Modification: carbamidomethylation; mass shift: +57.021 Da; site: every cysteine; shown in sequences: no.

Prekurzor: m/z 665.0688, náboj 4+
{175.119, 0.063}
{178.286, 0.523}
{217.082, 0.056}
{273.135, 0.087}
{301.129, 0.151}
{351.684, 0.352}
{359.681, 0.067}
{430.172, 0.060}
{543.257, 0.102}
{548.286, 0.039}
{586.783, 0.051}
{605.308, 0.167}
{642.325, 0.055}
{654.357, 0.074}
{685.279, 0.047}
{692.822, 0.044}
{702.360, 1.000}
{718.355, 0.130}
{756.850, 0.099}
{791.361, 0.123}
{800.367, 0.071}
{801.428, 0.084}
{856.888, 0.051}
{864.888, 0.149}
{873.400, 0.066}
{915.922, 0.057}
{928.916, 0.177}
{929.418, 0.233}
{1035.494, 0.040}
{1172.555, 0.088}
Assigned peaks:
ion	m/z
y1	175.119
y4	548.286
y5	605.308
y6	702.360
y6++	351.684
y7	801.428
b2	301.129
b3	430.172
b4	543.257
b5	642.325
b8	1035.494
b9	1172.555
b9++	586.783
b11++	692.822
b12++	756.850
b13++	800.367
b14++	864.888
b15++	928.916
b13-H2O++	791.361
a2	273.135
int SE	217.082
int PDQSEQ	685.279
b15++ M+1	929.418
Proposed sequence: HYEIVFM[Oxidation]VHPDQSEQVPGMIER
P(correct): 99%
Alternatives: n/a
Calculated monoisotopic mass: 2656.2414 Da
Cleavages seen: 15 of 21
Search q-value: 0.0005
Species: Escherichia coli
Measured neutral mass: 2656.246 Da

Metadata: The biological material was derived from Escherichia coli. Experimental condition: run type: fraction series; strain: K12; material: affinity pull-down eluate from cell lysate; genotype: SPA-tagged yacL; treatment: anti-FLAG pull-down, bait YacL; extract: sulfo-SDA crosslinked tryptic peptides, peptide size exclusion fraction; fraction: SEC fraction 06. The protease used was trypsin. Tandem mass spectra were obtained on Orbitrap Fusion Lumos.